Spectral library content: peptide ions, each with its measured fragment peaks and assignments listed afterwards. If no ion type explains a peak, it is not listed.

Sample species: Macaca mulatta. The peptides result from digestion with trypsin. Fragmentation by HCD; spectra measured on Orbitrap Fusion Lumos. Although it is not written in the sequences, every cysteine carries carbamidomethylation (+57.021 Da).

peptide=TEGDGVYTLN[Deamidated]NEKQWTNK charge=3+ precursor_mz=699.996
[
203.1029;100 [a2]
230.0776;10 [int(N[Deamidated]N)]
231.0981;51 [b2]
237.1249;7 [int(YT-CO)]
261.1568;16 [y2]
265.1197;8 [int(YT)]
288.1190;8 [b3]
362.2057;12 [y3]
403.1487;7 [b4]
442.1621;7 [b5-H2O]
541.2259;7 [b6-H2O]
548.2864;11 [y4]
581.7820;9 [y9^2+]
638.3232;9 [y10^2+]
676.3411;12 [y5]
688.8497;10 [y11^2+]
689.3502;11 [y11^2+ isotope]
770.3826;44 [y12^2+]
804.4390;8 [y6]
848.4326;12 [y14^2+]
848.9304;15 [y14^2+ isotope]
925.4504;11 [y16-H2O^2+]
933.4965;7 [y7]
934.4612;38 [y16^2+]
1047.5303;18 [y8]
1145.5323;7 [y9-NH3]
1162.5613;41 [y9]
1275.6447;18 [y10]
1376.6857;15 [y11]
1539.7587;14 [y12]
]
Probability: 95%

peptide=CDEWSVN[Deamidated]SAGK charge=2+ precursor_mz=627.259
[
129.1023;61 [y1-H2O]
133.0427;35 [a1]
147.1125;23 [y1]
159.0915;48 [immonium W]
204.1346;44 [y2]
275.1709;31 [y3]
276.0648;63 [b2]
362.2037;43 [y4]
405.1078;88 [b3]
477.2311;78 [y5]
663.3335;100 [y7]
849.4099;55 [y8]
978.4542;47 [y9]
]
Probability: 99%

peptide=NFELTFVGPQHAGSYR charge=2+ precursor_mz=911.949
[
175.1191;5 [y1]
234.1239;22 [a2]
245.0922;5 [b2-NH3]
249.1216;3 [int(TF)]
262.1188;37 [b2]
277.1169;4 [int(FE)]
374.1383;5 [b3-NH3]
391.1619;37 [b3]
458.2257;4 [y8^2+]
482.2362;6 [y4]
486.7391;4 [y9^2+]
487.2430;4 [y9^2+ isotope]
504.2458;8 [b4]
536.2757;4 [y10^2+]
553.2749;7 [y5]
587.2832;10 [b5-H2O]
605.2965;5 [b5]
609.8110;4 [y11^2+]
660.3344;4 [y12^2+]
690.3292;11 [y6]
734.3533;7 [b6-H2O]
915.4445;29 [y8]
954.4573;3 [y9-H2O]
955.4420;5 [y9-NH3]
972.4658;100 [y9]
1071.5333;44 [y10]
1218.6052;32 [y11]
1319.6499;39 [y12]
1432.7365;15 [y13]
1561.7841;7 [y14]
1562.7783;8 [y14 isotope]
]
Probability: 99%